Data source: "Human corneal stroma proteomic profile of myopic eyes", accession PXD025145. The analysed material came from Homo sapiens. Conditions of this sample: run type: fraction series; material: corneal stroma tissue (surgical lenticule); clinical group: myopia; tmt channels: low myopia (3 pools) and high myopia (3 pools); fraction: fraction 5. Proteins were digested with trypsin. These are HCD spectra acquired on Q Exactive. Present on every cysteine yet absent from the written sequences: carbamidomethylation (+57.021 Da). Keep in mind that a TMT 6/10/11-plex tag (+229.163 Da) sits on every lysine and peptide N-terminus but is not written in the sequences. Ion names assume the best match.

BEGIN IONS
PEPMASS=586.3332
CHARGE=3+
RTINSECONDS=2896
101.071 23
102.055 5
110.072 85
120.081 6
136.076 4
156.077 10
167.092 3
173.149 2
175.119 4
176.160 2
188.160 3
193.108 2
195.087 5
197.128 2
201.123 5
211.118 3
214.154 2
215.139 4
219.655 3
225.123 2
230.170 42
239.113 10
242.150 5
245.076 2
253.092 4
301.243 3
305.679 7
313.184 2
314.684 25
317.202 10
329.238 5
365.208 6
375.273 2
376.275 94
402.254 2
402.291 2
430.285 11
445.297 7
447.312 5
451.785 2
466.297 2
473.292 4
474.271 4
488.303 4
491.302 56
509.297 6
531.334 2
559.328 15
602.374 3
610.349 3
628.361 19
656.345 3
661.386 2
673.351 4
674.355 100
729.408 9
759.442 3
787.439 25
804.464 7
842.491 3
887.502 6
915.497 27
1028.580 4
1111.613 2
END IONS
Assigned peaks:
m/z 101.071: imm. Q
m/z 102.055: imm. E
m/z 110.072: imm. H
m/z 197.128: LT-18 internal
m/z 211.118: TH-28 internal
m/z 214.154: LQ-28 internal
m/z 215.139: LT internal
m/z 230.170: tag ion
m/z 239.113: TH internal
m/z 242.150: LQ internal
m/z 245.076: ED internal
m/z 253.092: HN[+0.9840] internal
m/z 314.684: y3^2
m/z 317.202: b1
m/z 365.208: y4^2
m/z 376.275: y1
m/z 402.291: a2
m/z 430.285: b2
m/z 473.292: y2-18
m/z 474.271: y2-17
m/z 491.302: y2
m/z 531.334: a3
m/z 559.328: b3
m/z 610.349: y3-18
m/z 628.361: y3
m/z 656.345: b4-18
m/z 674.355: b4
m/z 729.408: y4
m/z 759.442: a5
m/z 787.439: b5
m/z 842.491: y5
m/z 887.502: a6
m/z 915.497: b6
m/z 1028.580: b7
m/z 1111.613: b8-18
Candidate: SLEDLQLTHN[+0.9840]K, 99%
Modified residues: deamidation on N10
Mass error: +0.3 ppm
Share of listed intensity explained: 84%
Bond coverage: 10 of 10
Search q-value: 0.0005
Protein: Lumican (LUM, P51884)
Protein positions: 138-148
Taxon: Homo sapiens
Order taken from the database: none